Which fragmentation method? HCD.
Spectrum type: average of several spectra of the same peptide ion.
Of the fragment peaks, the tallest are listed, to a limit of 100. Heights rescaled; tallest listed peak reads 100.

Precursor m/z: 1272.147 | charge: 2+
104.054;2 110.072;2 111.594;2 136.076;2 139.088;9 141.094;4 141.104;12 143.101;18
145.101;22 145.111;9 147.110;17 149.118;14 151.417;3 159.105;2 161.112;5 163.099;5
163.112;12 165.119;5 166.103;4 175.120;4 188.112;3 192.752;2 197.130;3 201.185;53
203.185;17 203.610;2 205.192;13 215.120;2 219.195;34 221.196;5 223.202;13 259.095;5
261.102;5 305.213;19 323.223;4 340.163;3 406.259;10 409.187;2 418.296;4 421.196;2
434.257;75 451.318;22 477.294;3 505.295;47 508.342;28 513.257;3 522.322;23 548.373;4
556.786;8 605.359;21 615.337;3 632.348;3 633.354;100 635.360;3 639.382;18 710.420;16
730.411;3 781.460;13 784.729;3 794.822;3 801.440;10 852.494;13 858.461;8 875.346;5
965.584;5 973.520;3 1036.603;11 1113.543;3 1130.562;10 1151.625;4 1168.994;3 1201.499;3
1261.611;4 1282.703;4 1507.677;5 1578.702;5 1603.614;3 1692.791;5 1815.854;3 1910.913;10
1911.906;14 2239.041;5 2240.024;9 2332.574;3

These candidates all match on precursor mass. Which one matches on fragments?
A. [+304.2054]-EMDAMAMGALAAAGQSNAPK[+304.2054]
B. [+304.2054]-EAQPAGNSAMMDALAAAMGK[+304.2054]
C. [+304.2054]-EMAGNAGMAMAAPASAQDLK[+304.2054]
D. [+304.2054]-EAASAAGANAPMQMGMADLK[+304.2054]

Best fit: B
b and y ions matched: 4 for A, 21 for B, 6 for C and 3 for D.

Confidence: 0.99
Peak annotations:
m/z 104.054: Imm-M
m/z 305.213: whole tag
m/z 340.163: PAGN internal
m/z 406.259: a1
m/z 434.257: b1
m/z 451.318: y1
m/z 477.294: a2
m/z 505.295: b2
m/z 508.342: y2
m/z 605.359: a3
m/z 615.337: b3-H2O
m/z 633.354: b3
m/z 639.382: y3
m/z 710.420: y4
m/z 730.411: b4
m/z 781.460: y5
m/z 801.440: b5
m/z 852.494: y6
m/z 858.461: b6
m/z 965.584: y7
m/z 1036.603: y8
m/z 1113.543: b9-NH3
m/z 1130.562: b9
m/z 1151.625: y9
m/z 1261.611: b10
m/z 1282.703: y10
m/z 1507.677: b12
m/z 1578.702: b13
m/z 1815.854: b16-H2O
m/z 1910.913: y17
m/z 1911.906: y17 isotope